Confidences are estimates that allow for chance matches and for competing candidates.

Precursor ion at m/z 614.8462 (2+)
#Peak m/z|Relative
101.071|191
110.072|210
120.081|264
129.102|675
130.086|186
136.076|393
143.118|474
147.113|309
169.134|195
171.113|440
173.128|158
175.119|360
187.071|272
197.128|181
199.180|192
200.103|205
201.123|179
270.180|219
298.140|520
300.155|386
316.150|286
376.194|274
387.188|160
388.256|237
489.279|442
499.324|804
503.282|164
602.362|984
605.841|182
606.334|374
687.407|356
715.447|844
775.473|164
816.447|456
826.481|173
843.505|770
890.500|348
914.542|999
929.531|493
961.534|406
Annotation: 147.113 y1+ +K | 388.256 y4+ +AGI | 503.282 y5+ +D | 687.407 y7+ +AI | 816.447 y8+ +E | 929.531 y9+ +L | 187.071 b2+ +DA | 300.155 b3+ +I | 129.102 y1-H2O+ | 130.086 y1-NH3+ | 605.841 parent-H2O++ | 606.334 parent-NH3++
Match: DAILEAIDAGIK
How sure: 0.99
Intensity explained: 27%; Bonds covered: 7 of 11; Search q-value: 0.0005; Source protein: Succinate--CoA ligase [ADP-forming] subunit alpha (sucD, Q9KQB6); Location: 80-91; Organism: Vibrio cholerae; Residues the ladder does not order: D1-A2, A6-I7, A9-I11

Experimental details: The sample was obtained from Vibrio cholerae O1 biovar El Tor str. N16961. Recorded for this sample: material: cell lysate immunoprecipitate; genotype: wild type with empty vector control; treatment: anti-FLAG pull-down; medium: LB; time: mid-log phase. The protein sample was treated with trypsin for digestion. Recorded with HCD fragmentation (instrument: Q Exactive Plus).